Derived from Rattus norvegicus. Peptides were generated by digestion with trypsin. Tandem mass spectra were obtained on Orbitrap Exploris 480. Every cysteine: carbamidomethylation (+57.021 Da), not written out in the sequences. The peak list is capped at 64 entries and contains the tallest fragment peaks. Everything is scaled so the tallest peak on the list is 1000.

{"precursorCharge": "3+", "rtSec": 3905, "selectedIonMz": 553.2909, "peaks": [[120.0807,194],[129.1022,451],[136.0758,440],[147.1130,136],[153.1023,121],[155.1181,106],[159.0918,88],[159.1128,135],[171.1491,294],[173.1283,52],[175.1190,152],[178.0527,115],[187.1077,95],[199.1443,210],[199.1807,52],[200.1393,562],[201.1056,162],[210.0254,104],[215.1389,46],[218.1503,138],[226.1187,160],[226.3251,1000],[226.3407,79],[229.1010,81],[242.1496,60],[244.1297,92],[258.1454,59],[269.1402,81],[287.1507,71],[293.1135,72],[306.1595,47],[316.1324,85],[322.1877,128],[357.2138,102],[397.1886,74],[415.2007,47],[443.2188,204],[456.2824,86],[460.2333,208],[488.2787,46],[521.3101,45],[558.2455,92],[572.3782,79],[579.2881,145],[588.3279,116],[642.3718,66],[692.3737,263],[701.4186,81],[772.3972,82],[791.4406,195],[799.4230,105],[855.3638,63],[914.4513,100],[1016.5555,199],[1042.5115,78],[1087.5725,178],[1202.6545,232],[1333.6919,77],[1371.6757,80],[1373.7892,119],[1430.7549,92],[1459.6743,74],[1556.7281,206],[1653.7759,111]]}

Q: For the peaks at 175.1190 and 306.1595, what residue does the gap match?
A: Between the peaks lies a gap of 131.0405, matching methionine (M), for which the residue mass is 131.0405.

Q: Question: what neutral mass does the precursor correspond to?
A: With 1.00728 as the proton mass, (m/z − 1.00728) × 3 = 1656.851 Da.

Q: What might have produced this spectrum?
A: NIPMSVTDIVKPGMR
Confidence in the match: 90%
Alternatives: none found

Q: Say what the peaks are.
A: 175.12 (y1), 200.14 (a2), 306.16 (y2), 460.23 (y4), 588.33 (y5), 1016.56 (y9), 1202.65 (y11), 1333.69 (y12), 1430.75 (y13)

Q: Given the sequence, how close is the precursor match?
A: The calculated m/z is 553.2970, so the error is -11.0 ppm.

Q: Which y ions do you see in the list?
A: y1, y2, y4, y5, y9, y11, y12 and y13.

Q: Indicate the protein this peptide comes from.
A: DnaJ (Hsp40) homolog, subfamily B, member 4 (Dnajb4, A0A9K3Y755), residues 276 to 290.